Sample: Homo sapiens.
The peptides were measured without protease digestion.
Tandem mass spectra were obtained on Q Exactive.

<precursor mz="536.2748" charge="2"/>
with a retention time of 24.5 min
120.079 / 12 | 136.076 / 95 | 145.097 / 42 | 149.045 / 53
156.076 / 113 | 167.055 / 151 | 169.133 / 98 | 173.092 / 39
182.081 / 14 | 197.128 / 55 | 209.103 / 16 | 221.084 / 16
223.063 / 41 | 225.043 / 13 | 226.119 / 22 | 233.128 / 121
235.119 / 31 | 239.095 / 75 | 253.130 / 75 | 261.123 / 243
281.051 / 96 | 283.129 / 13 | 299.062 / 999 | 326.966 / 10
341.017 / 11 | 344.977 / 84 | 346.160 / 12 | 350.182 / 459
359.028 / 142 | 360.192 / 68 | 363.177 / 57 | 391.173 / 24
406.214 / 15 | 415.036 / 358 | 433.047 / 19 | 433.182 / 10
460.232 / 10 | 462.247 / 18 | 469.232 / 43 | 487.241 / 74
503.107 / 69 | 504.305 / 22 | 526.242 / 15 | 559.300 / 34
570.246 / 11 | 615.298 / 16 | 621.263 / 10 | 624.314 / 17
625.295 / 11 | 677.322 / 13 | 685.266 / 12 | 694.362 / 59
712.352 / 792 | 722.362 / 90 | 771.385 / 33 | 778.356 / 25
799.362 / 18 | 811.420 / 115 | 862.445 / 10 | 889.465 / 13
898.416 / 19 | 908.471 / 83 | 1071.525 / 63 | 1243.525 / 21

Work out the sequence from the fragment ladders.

Since the precursor at m/z 536.2748 has charge 2+, its neutral mass is 1070.535 Da.

y ladder from the C-terminus, baseline water + proton = 19.018:
y1 156.076: +137.058 = H
y2 253.130: +97.054 = P
y3 350.182: +97.052 = P
y4 487.241: +137.059 = H
y5 615.298: +128.057 = Q
y6 712.352: +97.054 = P
y7 811.420: +99.068 = V
y8 908.471: +97.051 = P
Mass difference, last y ion to MH+: 163.07 = Y

b ladder, starting at 1.007 for a proton, read from the N-terminus:
b2 261.123: +260.116 = a gap (could be L/I + M(+15.99), or P + Y, in either order)
b3 360.192: +99.069 = V
b? 722.362: +362.170 = a gap of unknown composition
Step from the final b ion to the whole peptide (MH+ - H2O): 331.17 = a gap of unknown composition

The matched sequence, YPVPQHPPH, has a theoretical mass of 1070.530 Da.

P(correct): 99%
Matched peaks: 712.35: y6 | 350.18: y3 | 261.12: b2 | 233.13: a2 | 811.42: y7 | 156.08: y1 | 169.13: int(PV-CO) | 136.08: imm(Y) | 722.36: b6 | 908.47: y8 | 253.13: y2 | 487.24: y4 | 360.19: b3 | 694.36: a6 | 363.18: int(PQH) | 197.13: int(PV) | 469.23: y4-H2O | 559.30: int(PVPQH) | 235.12: y2-H2O | 226.12: int(PQ) | 462.25: int(VPQH) | 615.30: y5 | 406.21: y7²⁺ | 460.23: int(PQHP)